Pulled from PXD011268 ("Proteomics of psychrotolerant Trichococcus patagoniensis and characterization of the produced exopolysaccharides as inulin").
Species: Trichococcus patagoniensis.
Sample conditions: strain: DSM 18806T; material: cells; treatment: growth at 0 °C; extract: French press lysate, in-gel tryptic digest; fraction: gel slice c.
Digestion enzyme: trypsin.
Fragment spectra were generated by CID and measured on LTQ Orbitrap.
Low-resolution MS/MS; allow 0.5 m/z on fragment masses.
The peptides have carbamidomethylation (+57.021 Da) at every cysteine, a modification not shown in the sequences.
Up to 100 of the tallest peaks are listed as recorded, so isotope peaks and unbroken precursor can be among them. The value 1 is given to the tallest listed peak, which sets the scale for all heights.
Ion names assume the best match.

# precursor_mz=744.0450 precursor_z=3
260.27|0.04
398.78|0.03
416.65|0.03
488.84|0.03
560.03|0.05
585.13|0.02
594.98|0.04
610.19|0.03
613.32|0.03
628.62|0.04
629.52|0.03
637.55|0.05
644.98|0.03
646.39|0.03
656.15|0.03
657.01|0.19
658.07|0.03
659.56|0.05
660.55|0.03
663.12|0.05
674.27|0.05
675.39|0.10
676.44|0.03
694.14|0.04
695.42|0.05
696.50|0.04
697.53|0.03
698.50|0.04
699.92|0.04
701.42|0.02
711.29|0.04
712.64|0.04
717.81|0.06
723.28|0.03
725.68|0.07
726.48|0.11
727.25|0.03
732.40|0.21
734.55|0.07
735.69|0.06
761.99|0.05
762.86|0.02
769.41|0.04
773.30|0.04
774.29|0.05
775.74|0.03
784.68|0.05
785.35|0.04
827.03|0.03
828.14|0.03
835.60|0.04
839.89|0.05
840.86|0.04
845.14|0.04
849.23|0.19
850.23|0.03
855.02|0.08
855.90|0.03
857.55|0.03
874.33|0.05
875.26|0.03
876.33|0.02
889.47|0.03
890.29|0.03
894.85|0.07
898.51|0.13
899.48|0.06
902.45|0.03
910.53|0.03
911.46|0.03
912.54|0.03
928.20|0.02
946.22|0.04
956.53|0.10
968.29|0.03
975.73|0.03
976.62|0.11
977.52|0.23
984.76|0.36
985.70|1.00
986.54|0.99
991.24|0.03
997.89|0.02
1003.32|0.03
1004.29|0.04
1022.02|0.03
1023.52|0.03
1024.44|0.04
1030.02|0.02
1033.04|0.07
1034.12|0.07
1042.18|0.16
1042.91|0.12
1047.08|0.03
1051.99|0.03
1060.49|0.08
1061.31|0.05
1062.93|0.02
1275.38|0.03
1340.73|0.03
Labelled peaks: 260.27: y2 +IK, 1340.73: y12, 849.23: y15++ +EVK, 898.51: y16++ +V, 984.76: y18++ +GD, 657.01: y18+++, 1042.18: y19++ +N[Deamidated], 985.70: b18++, 1042.91: b19++ +I
Match: FN[Deamidated]GDVEVKDGFFTVNGKDIK
Confidence: good, 85%
Other contenders: none of these (speculative, 15%)
Calculated monoisotopic mass: 2229.0954 Da
Matched intensity: 31%
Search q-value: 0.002
Protein: Glyceraldehyde-3-phosphate dehydrogenase (C8U37_105161, A0A2T5IN64)
Position in protein: 54-73
Taxon: Trichococcus patagoniensis
Neutral mass: 2229.113 Da
Order taken from the database: G3-D4, E6-K8, D9-D18